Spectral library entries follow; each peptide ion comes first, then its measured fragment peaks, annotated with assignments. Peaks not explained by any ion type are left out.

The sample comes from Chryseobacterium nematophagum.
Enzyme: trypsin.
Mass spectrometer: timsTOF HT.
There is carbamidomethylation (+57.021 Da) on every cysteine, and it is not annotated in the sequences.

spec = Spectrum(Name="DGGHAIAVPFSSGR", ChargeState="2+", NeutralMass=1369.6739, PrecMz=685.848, peaks={
    339.142: (37, "a4"),
    367.136: (57, "b4"),
    410.177: (35, "a5"),
    438.174: (131, "b5"),
    523.261: (25, "a6"),
    551.259: (100, "b6"),
    622.294: (104, "b7"),
    633.298: (22, "y6-NH3"),
    650.327: (236, "y6"),
    693.370: (15, "a8"),
    721.368: (85, "b8"),
    749.396: (93, "y7"),
    820.432: (206, "y8"),
    933.517: (149, "y9"),
    1004.556: (118, "y10"),
    1141.616: (51, "y11"),
    1237.652: (11, "y13-H2O"),
    1255.657: (44, "y13"),
    1370.686: (999, "prec")
})
Conf.: 99%

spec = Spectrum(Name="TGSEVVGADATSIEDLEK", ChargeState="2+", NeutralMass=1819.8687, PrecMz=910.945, peaks={
    357.140: (19, "b4-H2O"),
    375.150: (39, "b4"),
    446.225: (45, "a5"),
    456.209: (79, "b5-H2O"),
    474.221: (175, "b5"),
    504.264: (42, "y4"),
    545.293: (35, "a6"),
    555.277: (60, "b6-H2O"),
    573.287: (142, "b6"),
    630.313: (41, "b7"),
    633.308: (60, "y5"),
    701.350: (80, "b8"),
    816.370: (55, "b9"),
    816.387: (35, "y7-NH3"),
    833.422: (52, "y7"),
    934.465: (64, "y8"),
    970.454: (20, "b11-H2O"),
    1005.517: (61, "y9"),
    1120.536: (120, "y10"),
    1170.560: (27, "b13-H2O"),
    1191.572: (72, "y11"),
    1248.596: (384, "y12"),
    1347.665: (213, "y13"),
    1446.726: (43, "y14"),
    1662.810: (30, "y16"),
    1820.882: (999, "prec")
})
Conf.: 99%